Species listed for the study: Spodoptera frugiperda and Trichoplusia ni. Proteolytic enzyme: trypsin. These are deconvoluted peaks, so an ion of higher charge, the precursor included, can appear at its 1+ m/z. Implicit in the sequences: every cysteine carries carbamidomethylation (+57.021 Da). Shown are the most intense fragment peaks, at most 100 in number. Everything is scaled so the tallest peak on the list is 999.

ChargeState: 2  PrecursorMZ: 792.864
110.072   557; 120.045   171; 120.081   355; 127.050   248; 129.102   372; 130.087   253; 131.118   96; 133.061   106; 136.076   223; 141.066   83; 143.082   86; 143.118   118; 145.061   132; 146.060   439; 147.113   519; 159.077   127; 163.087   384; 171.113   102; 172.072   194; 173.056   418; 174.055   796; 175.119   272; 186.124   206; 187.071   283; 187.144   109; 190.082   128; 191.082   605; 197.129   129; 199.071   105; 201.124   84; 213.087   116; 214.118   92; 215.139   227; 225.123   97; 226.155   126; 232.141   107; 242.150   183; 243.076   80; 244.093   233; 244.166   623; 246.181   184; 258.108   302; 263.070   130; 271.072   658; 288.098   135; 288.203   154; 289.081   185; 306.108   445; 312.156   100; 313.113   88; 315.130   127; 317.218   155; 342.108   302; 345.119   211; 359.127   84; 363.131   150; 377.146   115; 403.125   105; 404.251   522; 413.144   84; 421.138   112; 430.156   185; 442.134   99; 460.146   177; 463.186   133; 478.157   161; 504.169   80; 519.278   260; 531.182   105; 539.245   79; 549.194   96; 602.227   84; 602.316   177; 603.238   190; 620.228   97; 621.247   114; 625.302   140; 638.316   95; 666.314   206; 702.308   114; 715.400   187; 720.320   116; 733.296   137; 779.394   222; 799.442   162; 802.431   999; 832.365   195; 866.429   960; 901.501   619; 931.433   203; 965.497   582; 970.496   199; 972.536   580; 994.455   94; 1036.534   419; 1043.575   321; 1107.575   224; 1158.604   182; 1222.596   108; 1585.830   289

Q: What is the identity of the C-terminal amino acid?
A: Lysine, symbol K.

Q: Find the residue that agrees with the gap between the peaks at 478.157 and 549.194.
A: With a residue mass of 71.037, alanine (A) matches the gap of 71.037.

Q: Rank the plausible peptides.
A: GDW(kyn)DAAVSLM(ox)DSAVK
Confidence: 90%

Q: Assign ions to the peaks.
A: 147.113 is y1 +K | 246.181 is y2 +V | 317.218 is y3 +A | 404.251 is y4 +S | 519.278 is y5 +D | 666.314 is y6 +M(ox) | 779.394 is y7 +L | 866.429 is y8 +S | 965.497 is y9 +V | 1036.534 is y10 +A | 1107.575 is y11 +A | 1222.596 is y12 +D | 173.056 is b2 +GD | 363.131 is b3 +W(kyn) | 478.157 is b4 +D | 549.194 is b5 +A | 620.228 is b6 +A | 129.102 is y1-H2O | 130.087 is y1-NH3 | 602.316 is y6-CH4SO | 715.400 is y7-CH4SO | 802.431 is y8-CH4SO | 901.501 is y9-CH4SO | 972.536 is y10-CH4SO | 1043.575 is y11-CH4SO | 1158.604 is y12-CH4SO | 345.119 is b3-H2O | 460.146 is b4-H2O | 531.182 is b5-H2O | 602.227 is b6-H2O | 145.061 is a2 | 242.150 is int. AAV | 258.108 is int. DAA | 377.146 is int. W(kyn)DA | 421.138 is int. DW(kyn)D | 463.186 is int. SLM(ox)D

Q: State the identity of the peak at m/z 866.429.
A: The ion at m/z 866.429 is y8, corresponding to the last 8 residues (SLMDSAVK), charge 1+.